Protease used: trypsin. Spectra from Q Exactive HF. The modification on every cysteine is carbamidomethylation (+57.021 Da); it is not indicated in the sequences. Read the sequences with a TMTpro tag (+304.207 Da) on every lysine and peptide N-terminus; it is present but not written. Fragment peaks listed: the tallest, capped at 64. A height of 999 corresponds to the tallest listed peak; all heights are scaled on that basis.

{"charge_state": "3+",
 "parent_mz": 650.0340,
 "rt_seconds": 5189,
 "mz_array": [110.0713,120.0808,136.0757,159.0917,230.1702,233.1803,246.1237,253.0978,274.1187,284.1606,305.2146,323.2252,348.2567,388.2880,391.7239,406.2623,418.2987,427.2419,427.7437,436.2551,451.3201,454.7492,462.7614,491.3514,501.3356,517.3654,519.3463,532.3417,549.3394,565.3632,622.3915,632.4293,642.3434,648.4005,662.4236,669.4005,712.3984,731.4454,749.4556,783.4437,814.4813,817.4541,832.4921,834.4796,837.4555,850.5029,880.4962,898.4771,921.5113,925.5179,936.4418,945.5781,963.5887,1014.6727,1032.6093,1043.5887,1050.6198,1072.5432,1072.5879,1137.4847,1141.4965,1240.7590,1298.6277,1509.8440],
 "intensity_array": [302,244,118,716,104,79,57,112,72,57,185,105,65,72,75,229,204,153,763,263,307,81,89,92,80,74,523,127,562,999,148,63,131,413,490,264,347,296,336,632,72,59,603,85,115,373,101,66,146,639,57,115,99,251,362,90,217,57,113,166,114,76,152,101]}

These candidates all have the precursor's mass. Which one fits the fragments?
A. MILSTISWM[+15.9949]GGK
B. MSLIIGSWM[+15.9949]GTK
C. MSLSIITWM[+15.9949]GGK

A. b and y ions matched: 11 for A, 3 for B and 6 for C.

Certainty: firm
Peak assignments:
159.0917,imm W
246.1237,internal SW-28
274.1187,internal SW
305.2146,whole tag
436.2551,b1
451.3201,y1
549.3394,b2
565.3632,y3
648.4005,y4-64
662.4236,b3
712.3984,y4
731.4454,b4-18
749.4556,b4
832.4921,b5-18
834.4796,y5-64
850.5029,b5
898.4771,y5
921.5113,y6-64
945.5781,b6-18
963.5887,b6
1032.6093,b7-18
1050.6198,b7